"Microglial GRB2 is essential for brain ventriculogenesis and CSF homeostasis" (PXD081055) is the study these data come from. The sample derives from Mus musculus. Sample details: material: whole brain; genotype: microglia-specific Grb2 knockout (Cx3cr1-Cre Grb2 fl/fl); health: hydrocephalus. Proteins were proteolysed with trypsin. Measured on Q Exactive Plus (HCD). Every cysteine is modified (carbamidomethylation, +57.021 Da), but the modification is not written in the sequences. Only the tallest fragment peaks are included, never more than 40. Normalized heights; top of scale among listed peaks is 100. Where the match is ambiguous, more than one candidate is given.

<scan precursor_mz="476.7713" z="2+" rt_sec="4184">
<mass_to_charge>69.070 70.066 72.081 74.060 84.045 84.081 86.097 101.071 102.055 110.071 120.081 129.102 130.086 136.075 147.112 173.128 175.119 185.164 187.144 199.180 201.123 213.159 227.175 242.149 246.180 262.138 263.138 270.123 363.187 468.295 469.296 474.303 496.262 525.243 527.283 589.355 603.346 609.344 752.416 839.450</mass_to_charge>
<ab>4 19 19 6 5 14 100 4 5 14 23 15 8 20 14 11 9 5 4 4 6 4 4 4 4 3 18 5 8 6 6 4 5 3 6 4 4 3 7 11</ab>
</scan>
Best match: ISYLLTDK (fairly confident, 95%)
Calculated monoisotopic mass: 951.5277 Da
Backbone bonds with an ion: 6 of 7
Protein's organism: Mus musculus
Neutral mass: 951.528 Da
Peak labels:
imm(T) 74.060
imm(K-NH3) 84.081
imm(L/I) 86.097
y1-H2O 129.102
y1-NH3 130.086
imm(Y) 136.075
y1 147.112
a2 173.128
internal LL-CO 199.180
b2 201.123
internal LL 227.175
y2 262.138
y3 363.187
y5 589.355
y6 752.416
y7 839.450